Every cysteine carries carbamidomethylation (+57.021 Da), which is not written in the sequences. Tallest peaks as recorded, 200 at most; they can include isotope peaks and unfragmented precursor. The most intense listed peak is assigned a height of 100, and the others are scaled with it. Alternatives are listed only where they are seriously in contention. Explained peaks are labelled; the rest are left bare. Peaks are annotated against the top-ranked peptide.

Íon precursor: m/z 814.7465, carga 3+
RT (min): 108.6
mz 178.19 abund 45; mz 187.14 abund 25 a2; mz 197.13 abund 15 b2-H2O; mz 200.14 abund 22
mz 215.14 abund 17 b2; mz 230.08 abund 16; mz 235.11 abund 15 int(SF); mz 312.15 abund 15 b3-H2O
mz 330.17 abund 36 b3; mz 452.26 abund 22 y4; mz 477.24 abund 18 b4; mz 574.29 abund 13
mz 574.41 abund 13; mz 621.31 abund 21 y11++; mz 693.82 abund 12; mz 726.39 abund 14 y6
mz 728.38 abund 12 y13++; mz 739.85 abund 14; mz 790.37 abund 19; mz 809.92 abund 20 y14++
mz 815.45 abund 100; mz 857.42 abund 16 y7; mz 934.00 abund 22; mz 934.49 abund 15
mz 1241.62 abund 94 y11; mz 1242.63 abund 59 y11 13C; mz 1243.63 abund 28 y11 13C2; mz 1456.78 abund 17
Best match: LTDFLSFYTLPSTVMHHPAHK (90%)
Modifications: none
Calculated mass: 2441.2202 Da
Precursor mass error: -1.0 ppm
Intensity explained: 58%
Bond coverage: 9 of 20
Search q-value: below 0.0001
Species: Homo sapiens

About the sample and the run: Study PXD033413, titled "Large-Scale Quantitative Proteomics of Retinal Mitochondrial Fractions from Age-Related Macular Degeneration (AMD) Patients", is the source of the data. Sample: Homo sapiens. Recorded for this sample: material: retinal pigment epithelium, organelle-enriched fraction; clinical group: no AMD (Minnesota Grading System stage 1). Enzyme: trypsin. MS instrument: Orbitrap Fusion Lumos.